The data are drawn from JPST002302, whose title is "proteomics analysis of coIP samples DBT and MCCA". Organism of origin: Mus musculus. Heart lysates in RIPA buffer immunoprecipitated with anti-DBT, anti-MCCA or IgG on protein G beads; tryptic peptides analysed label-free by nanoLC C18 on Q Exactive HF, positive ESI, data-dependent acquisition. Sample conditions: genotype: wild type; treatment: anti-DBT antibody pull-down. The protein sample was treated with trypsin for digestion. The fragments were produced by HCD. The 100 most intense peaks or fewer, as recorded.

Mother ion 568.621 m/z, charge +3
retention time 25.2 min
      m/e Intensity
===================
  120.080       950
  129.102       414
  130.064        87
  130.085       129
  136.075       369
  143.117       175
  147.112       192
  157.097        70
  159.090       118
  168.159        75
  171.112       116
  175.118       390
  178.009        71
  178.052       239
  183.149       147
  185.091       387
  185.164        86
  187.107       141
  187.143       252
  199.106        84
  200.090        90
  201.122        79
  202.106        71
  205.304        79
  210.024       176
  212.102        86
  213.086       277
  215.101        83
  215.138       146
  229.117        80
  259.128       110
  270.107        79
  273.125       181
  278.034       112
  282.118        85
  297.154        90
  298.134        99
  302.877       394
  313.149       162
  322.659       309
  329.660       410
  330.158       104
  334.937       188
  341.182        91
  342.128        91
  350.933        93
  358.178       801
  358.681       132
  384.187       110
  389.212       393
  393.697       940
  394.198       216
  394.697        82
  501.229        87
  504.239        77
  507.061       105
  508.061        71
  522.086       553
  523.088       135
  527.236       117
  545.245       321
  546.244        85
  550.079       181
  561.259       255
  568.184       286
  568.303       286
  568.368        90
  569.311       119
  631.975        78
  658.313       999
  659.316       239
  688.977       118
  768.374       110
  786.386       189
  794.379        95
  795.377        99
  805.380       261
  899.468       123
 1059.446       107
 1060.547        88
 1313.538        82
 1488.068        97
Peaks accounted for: 120.080: Imm-F, 143.117: internal VA-CO, 171.112: internal VA, 175.118: y1, 187.107: internal DV-CO, 201.122: internal LD-CO, 215.101: internal DV, 229.117: internal LD, 270.107: internal PGD, 273.125: b4++, 322.659: b5++, 329.660: y6++, 330.158: y6++ isotope, 358.178: b6++, 358.681: b6++ isotope, 389.212: y3, 393.697: b7++, 394.198: b7++ isotope, 394.697: b7++ 2nd isotope, 504.239: y4, 527.236: b4-H2O, 545.245: b4, 546.244: b4 isotope, 561.259: y5, 658.313: y6, 659.316: y6 isotope, 768.374: b7-H2O, 786.386: b7, 805.380: y7, 899.468: b8, 1060.547: y10
Peptide candidates:
  (+42.01)-HLDHVAALFPGDVDR, probability 65%
Measured neutral mass: 1702.841 Da